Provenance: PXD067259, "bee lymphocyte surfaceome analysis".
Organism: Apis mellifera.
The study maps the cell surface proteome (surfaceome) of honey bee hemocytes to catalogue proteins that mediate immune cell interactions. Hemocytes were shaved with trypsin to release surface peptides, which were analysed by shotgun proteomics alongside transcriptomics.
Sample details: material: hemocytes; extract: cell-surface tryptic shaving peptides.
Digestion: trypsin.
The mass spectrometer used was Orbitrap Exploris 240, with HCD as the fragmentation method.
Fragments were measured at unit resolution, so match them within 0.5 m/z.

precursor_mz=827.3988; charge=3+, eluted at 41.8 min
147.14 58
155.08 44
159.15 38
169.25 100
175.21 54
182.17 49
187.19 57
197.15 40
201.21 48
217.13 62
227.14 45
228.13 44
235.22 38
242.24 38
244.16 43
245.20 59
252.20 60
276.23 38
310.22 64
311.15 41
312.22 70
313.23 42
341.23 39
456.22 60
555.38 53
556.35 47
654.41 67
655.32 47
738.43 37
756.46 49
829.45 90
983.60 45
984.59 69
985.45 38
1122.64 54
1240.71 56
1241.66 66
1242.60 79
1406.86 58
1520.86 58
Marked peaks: 147.14 [y1], 310.22 [y2], 244.16 [b2], 341.23 [b3], 456.22 [b4], 555.38 [b5], 654.41 [b6], 983.60 [b9], 1241.66 [b11], 227.14 [b2-NH3], 738.43 [b7-NH3]
Match: SRPDVVTIDEEPVDFENLDYK
ID confidence: 99%
Calculated monoisotopic mass: 2479.1755 Da | Error: -0.4 ppm | Explained intensity: 27% | Bond coverage: 9 of 20 | Species: Apis mellifera | Neutral mass: 2479.175 Da